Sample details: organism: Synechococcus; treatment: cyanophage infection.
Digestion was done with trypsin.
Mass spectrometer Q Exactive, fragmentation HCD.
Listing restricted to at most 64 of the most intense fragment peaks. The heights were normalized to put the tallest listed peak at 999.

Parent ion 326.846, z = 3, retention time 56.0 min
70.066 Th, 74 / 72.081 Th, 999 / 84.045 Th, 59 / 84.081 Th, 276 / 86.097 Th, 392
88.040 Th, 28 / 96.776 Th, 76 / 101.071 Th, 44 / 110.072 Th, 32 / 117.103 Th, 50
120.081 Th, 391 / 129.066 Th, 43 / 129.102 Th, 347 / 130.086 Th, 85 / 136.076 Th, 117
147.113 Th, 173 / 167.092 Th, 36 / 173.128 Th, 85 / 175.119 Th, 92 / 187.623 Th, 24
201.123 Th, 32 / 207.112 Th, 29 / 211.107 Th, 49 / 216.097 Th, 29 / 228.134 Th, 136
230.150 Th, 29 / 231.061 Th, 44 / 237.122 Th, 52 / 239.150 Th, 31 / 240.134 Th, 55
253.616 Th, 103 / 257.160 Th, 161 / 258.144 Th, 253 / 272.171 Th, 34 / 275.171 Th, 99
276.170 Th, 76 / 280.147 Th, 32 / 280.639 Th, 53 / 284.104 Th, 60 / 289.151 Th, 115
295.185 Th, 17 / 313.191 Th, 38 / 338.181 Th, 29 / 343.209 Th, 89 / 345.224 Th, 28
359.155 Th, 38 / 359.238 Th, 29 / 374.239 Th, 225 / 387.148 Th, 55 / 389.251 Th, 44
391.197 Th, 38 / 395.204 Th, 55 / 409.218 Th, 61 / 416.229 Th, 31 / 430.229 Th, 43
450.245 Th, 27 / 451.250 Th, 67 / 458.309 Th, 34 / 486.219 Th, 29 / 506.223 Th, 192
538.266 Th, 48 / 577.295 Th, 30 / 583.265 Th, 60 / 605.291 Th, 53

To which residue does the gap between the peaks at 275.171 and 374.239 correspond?
It works out to 99.068, which fits valine (V) (residue mass 99.068).

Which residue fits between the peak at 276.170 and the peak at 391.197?
The difference is 115.027, which corresponds to aspartate (D), residue mass 115.027.

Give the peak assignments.
72.081,Imm-V
120.081,Imm-F
129.102,y1-H2O
84.081,Imm-K-NH3
258.144,y2-NH3
374.239,y3
506.223,b4
147.113,y1
257.160,y2-H2O
228.134,internal-VQ
253.616,b4^2+
275.171,y2
130.086,y1-NH3
276.170,b2
84.045,Imm-Q-NH3
605.291,b5
231.061,internal-DD
101.071,Imm-Q
359.155,internal-KDD
391.197,b3
416.229,y7^2+
577.295,a5
88.040,Imm-D
187.623,y3^2+

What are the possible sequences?
FKDDVVQK, probability 0.99

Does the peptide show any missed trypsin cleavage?
Missed cleavages: 1; C-terminal to K2.

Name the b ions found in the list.
b2, b3, b4 and b5.